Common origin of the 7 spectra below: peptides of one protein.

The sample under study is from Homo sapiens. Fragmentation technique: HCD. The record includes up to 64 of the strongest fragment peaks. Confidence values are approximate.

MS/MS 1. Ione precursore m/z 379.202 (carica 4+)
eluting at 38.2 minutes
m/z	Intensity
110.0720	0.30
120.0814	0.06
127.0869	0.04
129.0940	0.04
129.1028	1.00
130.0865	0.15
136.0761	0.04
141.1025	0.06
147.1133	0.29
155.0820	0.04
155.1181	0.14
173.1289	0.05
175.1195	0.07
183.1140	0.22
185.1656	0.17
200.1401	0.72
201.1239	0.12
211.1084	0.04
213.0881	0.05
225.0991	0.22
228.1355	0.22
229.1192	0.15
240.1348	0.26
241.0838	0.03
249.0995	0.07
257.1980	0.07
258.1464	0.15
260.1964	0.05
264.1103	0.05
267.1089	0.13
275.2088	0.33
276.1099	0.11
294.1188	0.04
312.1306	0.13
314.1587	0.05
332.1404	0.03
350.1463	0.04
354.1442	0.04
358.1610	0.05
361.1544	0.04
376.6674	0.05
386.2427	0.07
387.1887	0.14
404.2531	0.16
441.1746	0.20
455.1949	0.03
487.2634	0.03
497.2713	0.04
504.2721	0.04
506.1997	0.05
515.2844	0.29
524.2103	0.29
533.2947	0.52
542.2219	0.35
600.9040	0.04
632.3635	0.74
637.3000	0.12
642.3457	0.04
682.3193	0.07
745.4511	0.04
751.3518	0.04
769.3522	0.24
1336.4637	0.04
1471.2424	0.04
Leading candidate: SSHETLNIVEEKK
Confidence in the match: 99%
Next best: n/a
Labelled peaks: 110.0720 [imm H]; 129.1028 [y1-H2O]; 130.0865 [y1-NH3]; 147.1133 [y1]; 200.1401 [int LN-CO]; 201.1239 [int VE-CO]; 211.1084 [int VE-H2O]; 225.0991 [int SH]; 228.1355 [int LN]; 229.1192 [int VE]; 249.0995 [int HE-H2O]; 257.1980 [y2-H2O]; 258.1464 [y4-H2O^2]; 267.1089 [int HE]; 275.2088 [y2]; 294.1188 [b3-H2O]; 312.1306 [b3]; 354.1442 [int SHE]; 358.1610 [int VEE]; 376.6674 [b7-NH3^2]; 386.2427 [y3-H2O]; 387.1887 [int EEK]; 404.2531 [y3]; 441.1746 [b4]; 515.2844 [y4-H2O]; 524.2103 [b5-H2O]; 533.2947 [y4]; 542.2219 [b5]; 632.3635 [y5]; 637.3000 [b6-H2O]; 745.4511 [y6]; 769.3522 [b7]

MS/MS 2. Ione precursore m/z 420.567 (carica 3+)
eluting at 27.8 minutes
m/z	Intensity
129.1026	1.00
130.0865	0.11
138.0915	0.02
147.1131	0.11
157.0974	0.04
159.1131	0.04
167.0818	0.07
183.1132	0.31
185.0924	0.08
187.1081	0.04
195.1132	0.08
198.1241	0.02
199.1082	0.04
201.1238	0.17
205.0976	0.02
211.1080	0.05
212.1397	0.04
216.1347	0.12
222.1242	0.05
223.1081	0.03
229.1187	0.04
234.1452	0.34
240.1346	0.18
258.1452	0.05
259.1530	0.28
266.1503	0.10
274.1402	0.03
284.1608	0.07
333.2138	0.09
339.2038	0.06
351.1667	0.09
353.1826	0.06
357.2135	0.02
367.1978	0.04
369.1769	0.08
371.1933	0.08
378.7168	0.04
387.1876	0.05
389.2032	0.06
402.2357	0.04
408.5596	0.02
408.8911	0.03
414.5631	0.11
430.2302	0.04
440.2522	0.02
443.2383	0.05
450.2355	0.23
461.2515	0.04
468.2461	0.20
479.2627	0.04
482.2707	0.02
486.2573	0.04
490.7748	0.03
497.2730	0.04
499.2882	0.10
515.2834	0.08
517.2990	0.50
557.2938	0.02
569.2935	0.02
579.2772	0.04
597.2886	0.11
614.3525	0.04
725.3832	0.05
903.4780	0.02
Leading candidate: EVKEEKPSVSK
Confidence in the match: 99%
Next best: n/a
Labelled peaks: 129.1026 [y1-H2O]; 130.0865 [y1-NH3]; 147.1131 [y1]; 157.0974 [int PS-CO]; 159.1131 [int SV-CO]; 167.0818 [int PS-H2O]; 185.0924 [int PS]; 187.1081 [int SV]; 201.1238 [a2]; 211.1080 [b2-H2O]; 216.1347 [y2-H2O]; 229.1187 [b2]; 234.1452 [y2]; 240.1346 [int KE-H2O]; 258.1452 [int KE]; 259.1530 [y5^2]; 266.1503 [int PSV-H2O]; 274.1402 [int SVS]; 284.1608 [int PSV]; 333.2138 [y3]; 339.2038 [b3-H2O]; 357.2135 [b3]; 369.1769 [int KEE-H2O]; 371.1933 [int PSVS]; 378.7168 [y7-H2O^2]; 387.1876 [int KEE]; 402.2357 [y4-H2O]; 414.5631 [p-H2O^3]; 443.2383 [y8-H2O^2]; 468.2461 [b4-H2O]; 486.2573 [b4]; 499.2882 [y5-H2O]; 515.2834 [int KEEK]; 517.2990 [y5]; 557.2938 [b10^2]; 597.2886 [b5-H2O]; 725.3832 [b6-H2O]; 903.4780 [y8]

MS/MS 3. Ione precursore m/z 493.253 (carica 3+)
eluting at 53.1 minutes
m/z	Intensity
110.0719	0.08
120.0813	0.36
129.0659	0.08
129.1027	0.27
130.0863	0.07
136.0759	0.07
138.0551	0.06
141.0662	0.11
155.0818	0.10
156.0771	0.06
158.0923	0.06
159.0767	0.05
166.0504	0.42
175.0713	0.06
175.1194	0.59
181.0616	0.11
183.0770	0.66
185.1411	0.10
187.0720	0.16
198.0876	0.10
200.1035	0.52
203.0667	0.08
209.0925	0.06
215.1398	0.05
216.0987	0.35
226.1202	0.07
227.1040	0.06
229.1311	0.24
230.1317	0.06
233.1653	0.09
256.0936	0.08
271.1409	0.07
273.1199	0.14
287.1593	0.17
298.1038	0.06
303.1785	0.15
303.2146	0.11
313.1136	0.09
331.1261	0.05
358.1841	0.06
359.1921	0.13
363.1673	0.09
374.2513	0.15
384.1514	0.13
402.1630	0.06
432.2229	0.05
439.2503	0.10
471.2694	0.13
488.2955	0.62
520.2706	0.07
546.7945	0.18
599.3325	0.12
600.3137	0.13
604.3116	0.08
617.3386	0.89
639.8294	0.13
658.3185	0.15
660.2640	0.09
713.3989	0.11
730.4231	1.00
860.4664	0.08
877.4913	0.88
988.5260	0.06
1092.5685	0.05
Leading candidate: AQADSQFLENAKR
Confidence in the match: 99%
Next best: n/a
Labelled peaks: 120.0813 [imm F]; 158.0923 [y1-NH3]; 159.0767 [int AD-CO]; 175.0713 [int DS-CO]; 175.1194 [y1]; 183.0770 [b2-NH3]; 187.0720 [int AD]; 198.0876 [int SQ-H2O]; 200.1035 [b2]; 203.0667 [int DS]; 216.0987 [int SQ]; 271.1409 [b3]; 303.2146 [y2]; 313.1136 [int DSQ-H2O]; 331.1261 [int DSQ]; 363.1673 [int SQF]; 374.2513 [y3]; 402.1630 [int QADS]; 439.2503 [y7^2]; 471.2694 [y4-NH3]; 488.2955 [y4]; 546.7945 [y9^2]; 599.3325 [y5-H2O]; 600.3137 [y5-NH3]; 604.3116 [y10^2]; 617.3386 [y5]; 639.8294 [y11^2]; 713.3989 [y6-NH3]; 730.4231 [y6]; 860.4664 [y7-NH3]; 877.4913 [y7]; 988.5260 [y8-NH3]

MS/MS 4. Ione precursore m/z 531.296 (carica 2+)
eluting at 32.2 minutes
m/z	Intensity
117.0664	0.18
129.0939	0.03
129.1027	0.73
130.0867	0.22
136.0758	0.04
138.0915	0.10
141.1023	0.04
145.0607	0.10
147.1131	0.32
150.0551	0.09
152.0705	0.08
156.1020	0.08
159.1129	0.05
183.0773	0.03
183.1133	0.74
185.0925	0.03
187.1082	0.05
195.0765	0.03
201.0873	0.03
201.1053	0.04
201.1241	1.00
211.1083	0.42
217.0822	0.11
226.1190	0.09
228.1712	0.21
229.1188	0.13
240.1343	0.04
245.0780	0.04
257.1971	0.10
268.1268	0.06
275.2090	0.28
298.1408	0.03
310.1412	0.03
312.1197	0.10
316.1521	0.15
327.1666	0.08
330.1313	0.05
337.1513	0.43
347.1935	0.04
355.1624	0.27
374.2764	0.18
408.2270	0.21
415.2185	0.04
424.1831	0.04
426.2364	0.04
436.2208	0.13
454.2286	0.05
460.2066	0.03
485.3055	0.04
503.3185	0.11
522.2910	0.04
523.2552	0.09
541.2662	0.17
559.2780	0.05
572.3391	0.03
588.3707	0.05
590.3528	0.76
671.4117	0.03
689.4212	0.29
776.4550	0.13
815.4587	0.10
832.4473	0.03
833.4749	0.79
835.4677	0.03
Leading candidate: EVGSVSEVKK
Confidence in the match: 99%
Next best: n/a
Labelled peaks: 117.0664 [int GS-CO]; 129.1027 [y1-H2O]; 130.0867 [y1-NH3]; 145.0607 [int GS]; 147.1131 [y1]; 159.1129 [int SV-CO]; 187.1082 [int SV]; 201.1241 [a2]; 211.1083 [b2-H2O]; 217.0822 [int SE]; 228.1712 [int VK]; 229.1188 [b2]; 257.1971 [y2-H2O]; 268.1268 [b3-H2O]; 275.2090 [y2]; 298.1408 [int VSE-H2O]; 316.1521 [int VSE]; 355.1624 [b4-H2O]; 374.2764 [y3]; 415.2185 [int VSEV]; 454.2286 [b5-H2O]; 485.3055 [y4-H2O]; 503.3185 [y4]; 522.2910 [p-H2O^2]; 541.2662 [b6-H2O]; 559.2780 [b6]; 572.3391 [y5-H2O]; 590.3528 [y5]; 671.4117 [y6-H2O]; 689.4212 [y6]; 776.4550 [y7]; 815.4587 [y8-H2O]; 833.4749 [y8]

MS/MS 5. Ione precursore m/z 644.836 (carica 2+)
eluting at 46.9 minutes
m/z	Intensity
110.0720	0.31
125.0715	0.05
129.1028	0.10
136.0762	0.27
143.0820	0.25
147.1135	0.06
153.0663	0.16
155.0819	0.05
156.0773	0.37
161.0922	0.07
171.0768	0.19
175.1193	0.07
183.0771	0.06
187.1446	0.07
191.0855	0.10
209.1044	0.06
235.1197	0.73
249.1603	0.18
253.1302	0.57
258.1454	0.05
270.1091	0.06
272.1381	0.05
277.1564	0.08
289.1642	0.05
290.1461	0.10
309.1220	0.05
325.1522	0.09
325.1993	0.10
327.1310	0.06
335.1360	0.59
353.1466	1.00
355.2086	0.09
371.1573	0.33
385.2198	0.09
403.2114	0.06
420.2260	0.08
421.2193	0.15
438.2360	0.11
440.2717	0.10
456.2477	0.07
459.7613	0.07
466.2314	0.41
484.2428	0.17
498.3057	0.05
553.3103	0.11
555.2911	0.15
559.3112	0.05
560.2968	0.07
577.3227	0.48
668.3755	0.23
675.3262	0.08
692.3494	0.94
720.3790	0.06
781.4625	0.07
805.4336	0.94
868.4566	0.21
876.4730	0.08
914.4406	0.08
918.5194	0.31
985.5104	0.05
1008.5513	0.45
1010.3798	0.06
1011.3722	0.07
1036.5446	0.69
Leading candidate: [Gln->pyro-Glu]-QASTLIDRPAPH
Confidence in the match: 99%
Next best: n/a
Labelled peaks: 110.0720 [imm H]; 155.0819 [a2]; 156.0773 [y1]; 183.0771 [b2]; 235.1197 [y2-H2O]; 253.1302 [y2]; 270.1091 [b3]; 272.1381 [int DR]; 325.1993 [int RPA]; 353.1466 [b4-H2O]; 371.1573 [b4]; 385.2198 [int IDR]; 403.2114 [y4-H2O]; 421.2193 [y4]; 456.2477 [a5]; 459.7613 [y8^2]; 466.2314 [b5-H2O]; 484.2428 [b5]; 498.3057 [int LIDR]; 560.2968 [y5-NH3]; 577.3227 [y5]; 675.3262 [y6-NH3]; 692.3494 [y6]; 805.4336 [y7]; 868.4566 [b8]; 918.5194 [y8]; 1008.5513 [a10]; 1036.5446 [b10]

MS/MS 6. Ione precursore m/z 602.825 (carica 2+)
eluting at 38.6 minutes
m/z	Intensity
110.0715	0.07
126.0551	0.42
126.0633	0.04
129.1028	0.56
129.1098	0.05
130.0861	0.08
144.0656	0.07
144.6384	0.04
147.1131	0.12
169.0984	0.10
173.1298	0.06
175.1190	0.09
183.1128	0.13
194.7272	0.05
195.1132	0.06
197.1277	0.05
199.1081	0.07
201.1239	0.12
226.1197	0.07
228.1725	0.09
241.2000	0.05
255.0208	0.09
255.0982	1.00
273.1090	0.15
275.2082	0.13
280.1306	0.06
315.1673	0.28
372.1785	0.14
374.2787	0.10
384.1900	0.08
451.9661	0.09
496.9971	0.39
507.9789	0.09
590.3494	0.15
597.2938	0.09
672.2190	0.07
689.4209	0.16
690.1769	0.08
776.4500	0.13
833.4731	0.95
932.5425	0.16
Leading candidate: [Acetyl]-TEVGSVSEVKK
Confidence in the match: 99%
Next best: n/a
Labelled peaks: 129.1028 [y1-H2O]; 130.0861 [y1-NH3]; 144.0656 [b1]; 147.1131 [y1]; 228.1725 [int VK]; 255.0982 [b2-H2O]; 273.1090 [b2]; 275.2082 [y2]; 372.1785 [b3]; 374.2787 [y3]; 590.3494 [y5]; 597.2938 [b6-H2O]; 689.4209 [y6]; 776.4500 [y7]; 833.4731 [y8]; 932.5425 [y9]

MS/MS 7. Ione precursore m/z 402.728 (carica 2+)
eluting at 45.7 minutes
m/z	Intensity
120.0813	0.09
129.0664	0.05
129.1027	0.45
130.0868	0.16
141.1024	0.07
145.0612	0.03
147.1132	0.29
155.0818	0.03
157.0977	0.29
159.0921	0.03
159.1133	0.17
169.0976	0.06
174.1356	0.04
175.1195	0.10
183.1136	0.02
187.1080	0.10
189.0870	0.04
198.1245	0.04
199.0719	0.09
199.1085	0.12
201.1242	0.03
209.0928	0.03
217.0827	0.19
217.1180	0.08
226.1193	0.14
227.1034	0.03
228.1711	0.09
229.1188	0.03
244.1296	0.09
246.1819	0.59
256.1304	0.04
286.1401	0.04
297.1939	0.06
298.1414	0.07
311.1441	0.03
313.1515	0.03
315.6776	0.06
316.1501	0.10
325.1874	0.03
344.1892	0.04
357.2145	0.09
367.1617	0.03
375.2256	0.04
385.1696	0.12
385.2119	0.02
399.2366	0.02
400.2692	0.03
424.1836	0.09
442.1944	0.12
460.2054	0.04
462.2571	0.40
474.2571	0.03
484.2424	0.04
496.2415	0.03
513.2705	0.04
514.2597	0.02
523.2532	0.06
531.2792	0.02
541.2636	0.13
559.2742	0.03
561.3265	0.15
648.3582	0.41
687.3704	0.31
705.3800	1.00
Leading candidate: VGSVSEVK
Confidence in the match: 99%
Next best: n/a
Labelled peaks: 129.1027 [a2]; 130.0868 [y1-NH3]; 145.0612 [int GS]; 147.1132 [y1]; 157.0977 [b2]; 159.1133 [int SV-CO]; 169.0976 [int SV-H2O]; 187.1080 [int SV]; 189.0870 [int SE-CO]; 199.0719 [int SE-H2O]; 201.1242 [int EV-CO]; 217.0827 [int SE]; 226.1193 [b3-H2O]; 228.1711 [y2-H2O]; 229.1188 [int EV]; 244.1296 [b3]; 246.1819 [y2]; 298.1414 [int VSE-H2O]; 315.6776 [y6-H2O^2]; 316.1501 [int VSE]; 325.1874 [b4-H2O]; 344.1892 [y7-H2O^2]; 357.2145 [y3-H2O]; 375.2256 [y3]; 462.2571 [y4]; 531.2792 [a6]; 541.2636 [b6-H2O]; 559.2742 [b6]; 561.3265 [y5]; 648.3582 [y6]; 687.3704 [y7-H2O]; 705.3800 [y7]

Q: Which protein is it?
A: Band 4.1-like protein 2 (EPB41L2, O43491).

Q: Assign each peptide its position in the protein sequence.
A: TEVGSVSEVKK (3-13), EVGSVSEVKK (4-13), VGSVSEVK (5-12), EVKEEKPSVSK (142-152), AQADSQFLENAKR (388-400), QASTLIDRPAPH (527-538), SSHETLNIVEEKK (682-694).

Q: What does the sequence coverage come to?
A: A total of 60 of 1005 residues (6%).